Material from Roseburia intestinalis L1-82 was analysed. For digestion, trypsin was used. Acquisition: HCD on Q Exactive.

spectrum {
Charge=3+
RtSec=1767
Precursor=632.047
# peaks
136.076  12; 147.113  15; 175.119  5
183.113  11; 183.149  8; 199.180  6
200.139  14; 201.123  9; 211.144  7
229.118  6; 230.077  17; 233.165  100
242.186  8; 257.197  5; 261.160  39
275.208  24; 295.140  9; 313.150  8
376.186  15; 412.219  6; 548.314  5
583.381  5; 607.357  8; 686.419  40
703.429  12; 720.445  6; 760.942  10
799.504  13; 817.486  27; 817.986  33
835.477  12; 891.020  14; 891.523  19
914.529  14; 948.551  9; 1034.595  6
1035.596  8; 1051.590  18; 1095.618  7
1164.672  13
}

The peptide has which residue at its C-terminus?
K, lysine.

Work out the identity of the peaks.
147.113 = y1, 183.113 = internal-TV-H2O, 183.149 = internal-IP-CO, 201.123 = internal-TV, 211.144 = internal-IP, 229.118 = internal-LD, 233.165 = a2, 242.186 = internal-LK, 257.197 = y2-H2O, 261.160 = b2, 275.208 = y2, 295.140 = internal-PNT-H2O, 313.150 = internal-PNT, 376.186 = internal-FLD, 412.219 = internal-PNTV, 548.314 = b9²⁺, 686.419 = y6, 703.429 = y12²⁺, 799.504 = y7, 817.486 = y14²⁺, 817.986 = y14²⁺ 13C, 891.020 = y15²⁺, 891.523 = y15²⁺ 13C, 914.529 = y8, 1051.590 = y9, 1095.618 = b9, 1164.672 = y10

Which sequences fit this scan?
IFLDLKLHDIPNTVKK (99%)

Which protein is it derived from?
Orotidine 5'-phosphate decarboxylase (pyrF, C7GD17), residues 56 to 71.